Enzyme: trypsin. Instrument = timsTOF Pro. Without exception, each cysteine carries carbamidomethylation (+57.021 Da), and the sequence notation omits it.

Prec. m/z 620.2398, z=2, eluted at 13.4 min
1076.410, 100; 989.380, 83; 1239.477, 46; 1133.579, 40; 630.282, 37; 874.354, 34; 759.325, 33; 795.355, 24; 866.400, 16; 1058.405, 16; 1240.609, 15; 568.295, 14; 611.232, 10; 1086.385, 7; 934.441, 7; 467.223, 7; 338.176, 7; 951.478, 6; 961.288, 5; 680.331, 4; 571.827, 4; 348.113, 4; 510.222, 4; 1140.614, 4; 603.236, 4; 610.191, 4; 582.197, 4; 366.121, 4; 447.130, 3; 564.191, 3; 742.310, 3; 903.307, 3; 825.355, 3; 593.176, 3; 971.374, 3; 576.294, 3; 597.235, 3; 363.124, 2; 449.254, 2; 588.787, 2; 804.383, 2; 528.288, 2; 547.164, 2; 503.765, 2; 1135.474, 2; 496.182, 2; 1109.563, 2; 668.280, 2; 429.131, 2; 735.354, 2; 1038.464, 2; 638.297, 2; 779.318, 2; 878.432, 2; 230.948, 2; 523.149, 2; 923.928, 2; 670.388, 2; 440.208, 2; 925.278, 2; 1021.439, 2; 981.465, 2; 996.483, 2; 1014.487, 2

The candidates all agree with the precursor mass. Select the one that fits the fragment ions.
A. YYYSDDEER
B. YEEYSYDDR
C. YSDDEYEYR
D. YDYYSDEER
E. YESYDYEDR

Candidate C, YSDDEYEYR. Ion matches (b and y): 1 for A, 1 for B, 8 for C, 1 for D and 1 for E.

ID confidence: secure, 99%
Marked peaks:
338.176: y2
348.113: b3-H2O
366.121: b3
447.130: internal-SDDE
467.223: y3
582.197: a5
610.191: b5
611.232: prec-H2O 2+
630.282: y4
742.310: y5-NH3
759.325: y5
874.354: y6
971.374: y7-H2O
989.380: y7
1058.405: y8-H2O
1076.410: y8
1239.477: prec